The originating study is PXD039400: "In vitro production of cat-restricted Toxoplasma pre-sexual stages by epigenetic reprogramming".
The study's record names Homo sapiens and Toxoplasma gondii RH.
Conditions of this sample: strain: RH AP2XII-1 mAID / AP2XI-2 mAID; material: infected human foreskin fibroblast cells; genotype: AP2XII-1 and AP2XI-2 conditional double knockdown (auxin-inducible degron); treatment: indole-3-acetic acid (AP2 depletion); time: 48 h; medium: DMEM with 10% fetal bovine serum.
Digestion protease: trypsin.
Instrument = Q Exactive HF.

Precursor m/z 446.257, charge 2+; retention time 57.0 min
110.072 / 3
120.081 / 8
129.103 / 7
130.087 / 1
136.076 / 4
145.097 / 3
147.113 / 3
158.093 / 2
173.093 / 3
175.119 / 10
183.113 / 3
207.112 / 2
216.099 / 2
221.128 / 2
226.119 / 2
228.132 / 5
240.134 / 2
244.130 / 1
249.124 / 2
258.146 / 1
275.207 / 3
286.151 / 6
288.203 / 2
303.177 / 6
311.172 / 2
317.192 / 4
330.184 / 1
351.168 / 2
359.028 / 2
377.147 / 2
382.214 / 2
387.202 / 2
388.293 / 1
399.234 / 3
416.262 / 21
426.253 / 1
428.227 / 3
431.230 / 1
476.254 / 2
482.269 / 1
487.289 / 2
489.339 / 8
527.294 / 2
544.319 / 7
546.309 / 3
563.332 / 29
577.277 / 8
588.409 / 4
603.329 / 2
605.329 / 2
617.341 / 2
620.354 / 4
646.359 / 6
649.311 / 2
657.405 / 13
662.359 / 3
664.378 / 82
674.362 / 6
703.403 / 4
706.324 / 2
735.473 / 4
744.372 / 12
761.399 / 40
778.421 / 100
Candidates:
1. INTFIQR, probability 0.99
Elemental formula: C40H66N12O11 | Theoretical neutral mass: 890.4974 Da | Intensity explained: 68% | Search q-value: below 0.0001 | Source protein: Cytochrome c oxidase polypeptide II (BN1205_094550, A0A0F7V9B5) | Position in protein: 144-150 | Organism: Toxoplasma gondii | Measured neutral mass: 890.499 Da | Order not shown by the fragments: none
Ion assignments:
110.072 / 3 unknown
120.081 / 8 F immonium
129.103 / 7 unknown
130.087 / 1 unknown
136.076 / 4 unknown
145.097 / 3 unknown
147.113 / 3 unknown
158.093 / 2 y1-NH3
173.093 / 3 unknown
175.119 / 10 y1
183.113 / 3 unknown
207.112 / 2 unknown
216.099 / 2 internal-NT
221.128 / 2 internal-TF-CO
226.119 / 2 unknown
228.132 / 5 b2
240.134 / 2 unknown
244.130 / 1 unknown
249.124 / 2 internal-TF
258.146 / 1 unknown
275.207 / 3 unknown
286.151 / 6 y2-NH3
288.203 / 2 unknown
303.177 / 6 y2
311.172 / 2 b3-H2O
317.192 / 4 unknown
330.184 / 1 unknown
351.168 / 2 unknown
359.028 / 2 unknown
377.147 / 2 unknown
382.214 / 2 unknown
387.202 / 2 unknown
388.293 / 1 unknown
399.234 / 3 y3-NH3
416.262 / 21 y3
426.253 / 1 unknown
428.227 / 3 unknown
431.230 / 1 unknown
476.254 / 2 b4
482.269 / 1 unknown
487.289 / 2 unknown
489.339 / 8 unknown
527.294 / 2 unknown
544.319 / 7 unknown
546.309 / 3 y4-NH3
563.332 / 29 y4
577.277 / 8 unknown
588.409 / 4 unknown
603.329 / 2 unknown
605.329 / 2 unknown
617.341 / 2 unknown
620.354 / 4 unknown
646.359 / 6 unknown
649.311 / 2 unknown
657.405 / 13 unknown
662.359 / 3 unknown
664.378 / 82 y5
674.362 / 6 unknown
703.403 / 4 unknown
706.324 / 2 unknown
735.473 / 4 unknown
744.372 / 12 unknown
761.399 / 40 y6-NH3
778.421 / 100 y6
Probably mixed in: TAAENDFVTLKK/3 at m/z 446.24, with 147.113 = y1, 173.093 = b2, 244.130 = b3, 275.207 = y2, 388.293 = y3, 489.339 = y4, 588.409 = y5, 735.473 = y6